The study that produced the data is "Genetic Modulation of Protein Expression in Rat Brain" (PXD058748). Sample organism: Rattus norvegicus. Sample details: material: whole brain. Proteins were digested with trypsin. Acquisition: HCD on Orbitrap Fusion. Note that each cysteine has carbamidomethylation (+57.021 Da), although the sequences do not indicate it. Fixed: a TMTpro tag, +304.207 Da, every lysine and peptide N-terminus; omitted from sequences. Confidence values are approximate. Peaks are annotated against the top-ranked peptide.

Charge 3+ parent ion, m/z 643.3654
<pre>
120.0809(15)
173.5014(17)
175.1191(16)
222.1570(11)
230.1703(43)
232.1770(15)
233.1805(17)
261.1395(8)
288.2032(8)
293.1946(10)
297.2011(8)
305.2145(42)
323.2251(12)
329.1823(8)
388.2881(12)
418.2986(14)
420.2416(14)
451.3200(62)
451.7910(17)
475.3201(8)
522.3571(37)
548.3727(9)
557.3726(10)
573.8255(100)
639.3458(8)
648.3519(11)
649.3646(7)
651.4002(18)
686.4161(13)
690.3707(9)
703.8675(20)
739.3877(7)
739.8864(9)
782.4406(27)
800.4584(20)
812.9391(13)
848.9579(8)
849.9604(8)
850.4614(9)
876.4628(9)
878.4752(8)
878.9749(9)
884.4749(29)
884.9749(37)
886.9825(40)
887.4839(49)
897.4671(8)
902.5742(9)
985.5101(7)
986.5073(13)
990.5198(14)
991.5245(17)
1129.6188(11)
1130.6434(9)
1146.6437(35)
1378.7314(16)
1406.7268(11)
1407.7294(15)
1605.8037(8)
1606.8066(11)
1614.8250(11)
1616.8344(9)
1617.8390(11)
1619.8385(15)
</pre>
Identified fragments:
- y1 +K, 451.3200
- y2 +A, 522.3571
- y3 +E, 651.4002
- y4 +M, 782.4406
- y5 +D, 897.4671
- b1 +L, 418.2986
- b7, 1146.6437
- b7++, 573.8255
- b8++ +M, 639.3458
- b9 +E, 1406.7268
- b9++, 703.8675
- b10++ +A, 739.3877
- b2-NH3, 557.3726
- b3-NH3, 686.4161
- b4-NH3, 800.4584
- b7-NH3, 1129.6188
- a9, 1378.7314
- int NLT, 329.1823
- intact tag, 305.2145
- b10++ iso1, 739.8864
- b9 iso1, 1407.7294
Candidate: LRENLTDMEAK (prob. 99%)
Modified residues: only the fixed ones
Elemental formula: C70[13C]14H144N18[15N]4O26S
Monoisotopic mass: 1927.0694 Da
Error: +2.6 ppm
Share of listed intensity explained: 44%
Bond coverage: 6 of 10
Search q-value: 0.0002
Measured neutral mass: 1927.074 Da